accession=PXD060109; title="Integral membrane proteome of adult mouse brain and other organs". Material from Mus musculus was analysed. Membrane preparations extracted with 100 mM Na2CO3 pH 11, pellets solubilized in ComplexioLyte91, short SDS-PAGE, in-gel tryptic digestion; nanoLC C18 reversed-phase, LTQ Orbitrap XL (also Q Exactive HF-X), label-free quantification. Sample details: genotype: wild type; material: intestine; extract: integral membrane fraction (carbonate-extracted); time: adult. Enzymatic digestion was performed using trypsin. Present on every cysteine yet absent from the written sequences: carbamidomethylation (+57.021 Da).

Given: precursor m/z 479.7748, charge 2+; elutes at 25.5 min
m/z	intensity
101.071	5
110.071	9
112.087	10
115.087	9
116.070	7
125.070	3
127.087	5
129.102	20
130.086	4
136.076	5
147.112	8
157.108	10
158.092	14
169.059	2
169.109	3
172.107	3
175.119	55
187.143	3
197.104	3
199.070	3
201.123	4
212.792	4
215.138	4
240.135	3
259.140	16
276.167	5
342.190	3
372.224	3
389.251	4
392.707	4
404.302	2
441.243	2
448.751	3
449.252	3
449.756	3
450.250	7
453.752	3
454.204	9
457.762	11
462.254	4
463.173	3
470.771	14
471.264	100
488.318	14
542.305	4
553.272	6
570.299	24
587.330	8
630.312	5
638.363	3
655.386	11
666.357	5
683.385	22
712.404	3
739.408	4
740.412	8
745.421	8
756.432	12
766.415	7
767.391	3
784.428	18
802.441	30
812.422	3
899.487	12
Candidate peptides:
#1 RGQEVLTR | 0.99
Modifications: none
Formula: C39H71N15O13
Monoisotopic mass: 957.5356 Da
Precursor mass error: -0.6 ppm
Intensity explained: 69%
Cleavages seen: 7 of 7
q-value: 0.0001
From protein: Acyl-CoA dehydrogenase family member 11 (Acad11, Q80XL6)
Location: 377-384
Protein's organism: Mus musculus
Peak identities:
parent-NH3²⁺	471.26
y1	175.12
y7	802.44
b5	570.30
b6	683.39
b7	784.43
y2-NH3	259.14
y4	488.32
parent-H2O²⁺	470.77
y1-NH3	158.09
a7	756.43
a6	655.39
immonium R-NH3	112.09
y1-H2O	157.11
b4-NH3	454.20
y6	745.42
b7-H2O	766.42
b5-NH3	553.27
b6-NH3	666.36
immonium Q	101.07
y2	276.17
y3	389.25
a5	542.31
int. LT	215.14
b3	342.19
y3-NH3	372.22
b2-NH3	197.10
int. LT-CO	187.14